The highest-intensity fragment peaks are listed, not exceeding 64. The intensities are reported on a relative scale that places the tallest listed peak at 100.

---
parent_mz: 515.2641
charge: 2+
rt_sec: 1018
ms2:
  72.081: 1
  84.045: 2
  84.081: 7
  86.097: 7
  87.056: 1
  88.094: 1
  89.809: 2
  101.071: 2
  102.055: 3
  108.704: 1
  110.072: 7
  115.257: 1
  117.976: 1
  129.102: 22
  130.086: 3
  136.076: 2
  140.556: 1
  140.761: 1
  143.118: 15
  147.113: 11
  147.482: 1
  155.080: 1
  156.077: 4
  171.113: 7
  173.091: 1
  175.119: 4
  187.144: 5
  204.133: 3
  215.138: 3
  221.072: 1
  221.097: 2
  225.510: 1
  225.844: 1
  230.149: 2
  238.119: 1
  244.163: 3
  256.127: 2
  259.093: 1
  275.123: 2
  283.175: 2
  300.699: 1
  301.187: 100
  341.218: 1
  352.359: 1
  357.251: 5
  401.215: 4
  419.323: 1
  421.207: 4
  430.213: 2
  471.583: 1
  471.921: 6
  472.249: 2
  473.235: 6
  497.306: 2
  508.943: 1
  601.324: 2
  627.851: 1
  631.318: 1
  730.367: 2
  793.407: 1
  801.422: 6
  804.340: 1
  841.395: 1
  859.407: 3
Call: GLEEKPGGDK, probability 0.99
Bonds covered: 5 of 9 | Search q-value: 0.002 | Protein: Denticleless protein homolog (DTL, Q9NZJ0) | Location: 393-402 | Organism: Homo sapiens | Order not shown by the fragments: G1-L2, P6-D9
Fragment annotation:
y1: 147.113
y5: 473.235
y6: 601.324
y7: 730.367
y8: 859.407
y8²⁺: 430.213
b2: 171.113
y1-H2O: 129.102
y1-NH3: 130.086
y8-H2O: 841.395
y8-H2O²⁺: 421.207
a2: 143.118
int(KPG): 283.175
E-H2O immonium: 84.045
K-NH3 immonium: 84.081
L/I immonium: 86.097
E immonium: 102.055

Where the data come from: Sample: Homo sapiens. GFP-Trap pull-down from transfected HEK293 lysates, on-bead trypsin/LysC digestion, C18 StageTip desalting; nanoLC (50 cm C18, 91 min gradient) on Q Exactive HF-X, data-dependent top-20 HCD, label-free quantification. Proteolysis: trypsin. Tandem mass spectra were obtained on Q Exactive HF-X by means of HCD fragmentation.